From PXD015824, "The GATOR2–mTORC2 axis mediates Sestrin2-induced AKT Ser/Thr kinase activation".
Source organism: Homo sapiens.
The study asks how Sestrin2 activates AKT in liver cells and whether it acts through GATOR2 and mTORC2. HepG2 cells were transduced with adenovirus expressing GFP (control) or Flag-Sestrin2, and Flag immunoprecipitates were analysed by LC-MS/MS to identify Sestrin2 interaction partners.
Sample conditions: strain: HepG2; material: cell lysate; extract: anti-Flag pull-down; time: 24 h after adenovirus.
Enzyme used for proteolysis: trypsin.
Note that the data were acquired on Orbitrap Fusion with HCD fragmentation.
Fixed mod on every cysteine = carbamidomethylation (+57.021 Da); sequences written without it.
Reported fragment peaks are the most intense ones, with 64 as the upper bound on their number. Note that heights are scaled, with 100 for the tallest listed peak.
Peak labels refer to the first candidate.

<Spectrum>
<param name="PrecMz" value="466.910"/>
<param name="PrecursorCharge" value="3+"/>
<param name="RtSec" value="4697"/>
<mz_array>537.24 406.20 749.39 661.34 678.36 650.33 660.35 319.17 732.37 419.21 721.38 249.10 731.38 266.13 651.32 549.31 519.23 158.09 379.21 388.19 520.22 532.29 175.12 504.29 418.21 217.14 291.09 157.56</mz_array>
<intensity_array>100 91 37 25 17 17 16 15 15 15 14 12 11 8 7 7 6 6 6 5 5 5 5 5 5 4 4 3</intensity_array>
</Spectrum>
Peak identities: 175.12: y1 +R, 319.17: y3 +SG, 406.20: y4 +S, 537.24: y5 +M, 650.33: y6 +L, 266.13: b2 +QH, 379.21: b3 +L, 549.31: b5 +GL, 678.36: b6 +E, 749.39: b7 +A, 158.09: y1-NH3, 388.19: y4-H2O, 519.23: y5-H2O, 520.22: y5-NH3, 249.10: b2-NH3, 418.21: b4-H2O, 419.21: b4-NH3, 532.29: b5-NH3, 660.35: b6-H2O, 661.34: b6-NH3, 731.38: b7-H2O, 732.37: b7-NH3
Match: QHLGLEALMSSGR - 0.99
Calculated mass: 1397.7085 Da | Share of listed intensity explained: 92% | Cleavages seen: 9 of 12 | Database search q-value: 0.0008 | Protein match: Sestrin-2 (SESN2, P58004) | Species: Homo sapiens